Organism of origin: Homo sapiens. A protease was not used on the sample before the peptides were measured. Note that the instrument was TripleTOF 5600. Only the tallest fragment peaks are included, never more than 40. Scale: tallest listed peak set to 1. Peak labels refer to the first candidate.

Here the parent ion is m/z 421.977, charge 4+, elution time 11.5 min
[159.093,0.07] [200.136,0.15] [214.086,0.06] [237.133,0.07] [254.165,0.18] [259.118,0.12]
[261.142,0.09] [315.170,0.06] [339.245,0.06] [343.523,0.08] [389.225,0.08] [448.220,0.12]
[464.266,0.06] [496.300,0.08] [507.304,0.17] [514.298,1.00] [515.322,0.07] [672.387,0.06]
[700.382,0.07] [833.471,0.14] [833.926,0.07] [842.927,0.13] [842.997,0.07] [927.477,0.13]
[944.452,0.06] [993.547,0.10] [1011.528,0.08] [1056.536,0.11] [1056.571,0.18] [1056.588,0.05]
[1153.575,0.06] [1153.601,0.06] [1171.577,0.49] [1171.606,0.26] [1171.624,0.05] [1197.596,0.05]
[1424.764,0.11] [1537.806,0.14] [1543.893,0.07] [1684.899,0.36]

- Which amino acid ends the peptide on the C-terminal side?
  Glutamate, symbol E.

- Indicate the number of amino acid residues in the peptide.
  Peptide length = 13 residues.

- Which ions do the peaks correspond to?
  * 159.093 = W immonium
* 200.136 = a2
* 261.142 = y2
* 315.170 = y5++
* 464.266 = b7++
* 496.300 = y4-H2O
* 514.298 = y4
* 944.452 = y7
* 1056.571 = b8
* 1153.575 = b9-H2O
* 1171.577 = b9
* 1424.764 = b11
* 1537.806 = b12

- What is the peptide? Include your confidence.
  NIKRTQWEDPRLE
Estimated confidence: very high

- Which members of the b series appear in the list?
  b7, b8, b9, b11 and b12.

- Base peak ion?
  m/z 514.298 represents y4, namely the last 4 residues (PRLE), charge 1+.

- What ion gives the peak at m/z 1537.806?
  What appears at m/z 1537.806 is b12, namely the first 12 residues (NIKRTQWEDPRL), charge 1+.

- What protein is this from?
  E3 ubiquitin-protein ligase NEDD4 (NEDD4, P46934), residues 914 to 926.